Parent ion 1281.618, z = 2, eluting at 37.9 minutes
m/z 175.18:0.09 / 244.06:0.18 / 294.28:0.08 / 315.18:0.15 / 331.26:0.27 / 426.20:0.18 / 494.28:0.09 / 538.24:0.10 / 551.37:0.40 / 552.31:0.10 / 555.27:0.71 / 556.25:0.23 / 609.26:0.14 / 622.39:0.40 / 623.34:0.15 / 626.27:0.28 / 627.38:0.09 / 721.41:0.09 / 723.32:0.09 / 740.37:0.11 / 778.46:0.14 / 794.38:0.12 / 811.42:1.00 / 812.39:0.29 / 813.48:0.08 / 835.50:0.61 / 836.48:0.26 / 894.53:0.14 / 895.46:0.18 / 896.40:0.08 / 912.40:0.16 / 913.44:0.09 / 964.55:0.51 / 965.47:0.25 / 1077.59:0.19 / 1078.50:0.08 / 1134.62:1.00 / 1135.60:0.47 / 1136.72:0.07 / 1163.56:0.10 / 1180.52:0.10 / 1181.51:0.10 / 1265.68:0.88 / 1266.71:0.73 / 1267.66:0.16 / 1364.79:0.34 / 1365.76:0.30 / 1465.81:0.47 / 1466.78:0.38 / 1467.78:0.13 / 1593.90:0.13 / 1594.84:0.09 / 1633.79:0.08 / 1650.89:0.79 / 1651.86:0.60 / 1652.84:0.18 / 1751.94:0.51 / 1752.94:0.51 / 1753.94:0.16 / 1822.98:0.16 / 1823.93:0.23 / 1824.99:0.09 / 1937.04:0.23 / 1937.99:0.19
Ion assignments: y1 at 175.18; y3 at 331.26; y4 at 494.28; y5 at 551.37; y6 at 622.39; y7 at 721.41; y8 at 778.46; y9 at 835.50; y10 at 964.55; y11 at 1077.59; y12 at 1134.62; y13 at 1265.68; y14 at 1364.79; y15 at 1465.81; y16 at 1593.90; y17 at 1650.89; y18 at 1751.94; y19 at 1822.98; y20 at 1937.04; b4 at 426.20; b5 at 555.27; b6 at 626.27; b7 at 740.37; b8 at 811.42; b9 at 912.40; y17-NH3 at 1633.79; b3-H2O at 294.28; b5-NH3 at 538.24; b6-NH3 at 609.26; b7-NH3 at 723.32; b8-NH3 at 794.38; b9-H2O at 894.53; b9-NH3 at 895.46; b12-H2O at 1180.52; b19-H2O at 1823.93; y5 13C at 552.31; b5 13C at 556.25; y6 13C at 623.34; b6 13C at 627.38; b8 13C at 812.39; y9 13C at 836.48; b9-NH3 13C at 896.40; b9 13C at 913.44; y10 13C at 965.47; y11 13C at 1078.50; y12 13C at 1135.60; y13 13C at 1266.71; y14 13C at 1365.76; y15 13C at 1466.78; y16 13C at 1594.84; y17 13C at 1651.86; y18 13C at 1752.94; b19-H2O 13C at 1824.99; y20 13C at 1937.99
Rank 1: [Gln->pyro-Glu]-QTVNEANATGQTVMGLEGGVAGYGVR
Reliability: 99%
Other candidates: none
PTMs: cyclisation to pyroglutamate on the N-terminus; Bonds covered: 21 of 25; Neutral mass: 2561.221 Da

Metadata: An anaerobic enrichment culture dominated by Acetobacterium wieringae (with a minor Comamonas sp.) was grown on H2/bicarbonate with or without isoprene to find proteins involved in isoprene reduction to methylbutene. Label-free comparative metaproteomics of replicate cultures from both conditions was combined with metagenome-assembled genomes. Sample conditions: organism: enrichment culture (Acetobacterium wieringae and Comamonas sp.); material: cells; medium: H2/bicarbonate minimal medium; treatment: no isoprene; time: 10 days. For digestion, trypsin was used. Setup: Orbitrap Fusion Lumos, HCD. Fragment tolerance: 0.5 m/z.